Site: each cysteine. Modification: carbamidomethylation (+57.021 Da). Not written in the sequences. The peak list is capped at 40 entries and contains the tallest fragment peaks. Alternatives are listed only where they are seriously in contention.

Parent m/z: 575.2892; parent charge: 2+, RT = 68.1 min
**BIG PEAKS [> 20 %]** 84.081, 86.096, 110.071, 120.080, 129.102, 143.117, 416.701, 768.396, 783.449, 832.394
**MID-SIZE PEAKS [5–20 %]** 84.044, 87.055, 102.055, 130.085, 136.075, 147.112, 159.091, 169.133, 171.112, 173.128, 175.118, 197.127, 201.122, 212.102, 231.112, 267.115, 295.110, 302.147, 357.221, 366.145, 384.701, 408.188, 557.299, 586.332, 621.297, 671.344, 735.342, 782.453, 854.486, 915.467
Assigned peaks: 175.12: y1; 621.30: y5; 735.34: y6; 832.39: y7; 416.70: y7 2+; 171.11: b2; 357.22: y3-CH4SO; 557.30: y5-CH4SO; 302.15: y5-H2O 2+; 671.34: y6-CH4SO; 768.40: y7-CH4SO; 384.70: y7-CH4SO 2+; 408.19: y7-NH3 2+; 915.47: y8-CH4SO; 143.12: a2; 212.10: internal PN; 84.04: immonium E-H2O; 86.10: immonium L/I; 87.06: immonium N; 102.06: immonium E; 120.08: immonium F
Best candidate: GIFPNAEVM[Oxidation]R 0.99
Chemical formula: C50H80N14O15S
Calculated mass: 1148.5648 Da
Matched intensity: 67%
Cleavages seen: 5 of 9
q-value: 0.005
Taxon: Mytilus edulis
Stretches of unproven order: G1-I2, A6-M9

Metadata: Derived from Mytilus edulis. The sample: material: digestive gland mitochondria; extract: phosphoprotein enrichment; treatment: normoxic control. The proteins had been digested by trypsin. The peptides were measured on Q Exactive.